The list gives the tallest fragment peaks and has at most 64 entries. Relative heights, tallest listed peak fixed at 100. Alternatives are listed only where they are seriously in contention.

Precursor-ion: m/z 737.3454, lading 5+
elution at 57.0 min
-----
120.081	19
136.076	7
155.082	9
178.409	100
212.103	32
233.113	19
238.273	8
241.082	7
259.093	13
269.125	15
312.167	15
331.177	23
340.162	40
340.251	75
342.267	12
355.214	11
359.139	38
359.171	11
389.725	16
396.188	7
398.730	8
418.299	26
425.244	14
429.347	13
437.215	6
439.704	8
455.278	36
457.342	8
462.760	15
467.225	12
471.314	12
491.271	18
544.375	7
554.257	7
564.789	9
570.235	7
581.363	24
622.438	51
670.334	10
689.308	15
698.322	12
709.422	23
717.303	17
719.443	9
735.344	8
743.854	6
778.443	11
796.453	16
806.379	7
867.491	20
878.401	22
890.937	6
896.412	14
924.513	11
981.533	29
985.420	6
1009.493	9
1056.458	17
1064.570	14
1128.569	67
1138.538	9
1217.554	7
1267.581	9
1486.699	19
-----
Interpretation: (+304.21)-LYQSAGGM(+15.99)PGGM(+15.99)PGGFPGGGAPPSGGASSGPTIEEVD - high
PTMs: a TMTpro tag on the N-terminus, oxidation on M8 and oxidation on M12
Chemical formula: C151[13C]7H241N39[15N]2O56S2
Theoretical neutral mass: 3681.6888 Da
Matched intensity: 41%
Source protein: Heat shock cognate 71 kDa protein (HSPA8, P11142)
Position in protein: 610-646
Precursor neutral mass: 3681.691 Da
Residues whose order the peaks leave open: P9-M12, P13-E35, V36-D37
What each peak is: 233.11 y2 | 418.30 b1 | 581.36 b2 | 709.42 b3 | 796.45 b4 | 867.49 b5 | 924.51 b6 | 981.53 b7 | 1128.57 b8 | 1486.70 b12 | 778.44 b4-H2O | 1064.57 b8-CH4SO | 212.10 internal-PGG | 269.13 internal-PGGG | 340.16 internal-PGGGA | 359.14 internal-GGM(+15.99)P | 359.17 internal-PGGF | 396.19 internal-PPSGG | 437.22 internal-PGGGAP | 467.23 internal-PPSGGA | 120.08 immonium F | 136.08 immonium Y

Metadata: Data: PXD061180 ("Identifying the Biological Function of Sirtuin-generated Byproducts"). The specimen is from Homo sapiens. Sample conditions: strain: HCT116; material: cell lysate; extract: soluble fraction after 48-58 °C heat gradient; multiplexed treatments: water control, O-acetyl-ADP-ribose, ADP-ribose, nicotinamide, NAD, AMP (1 mM each). The protease used was trypsin. Fragment spectra were generated by HCD and measured on Orbitrap Fusion Lumos.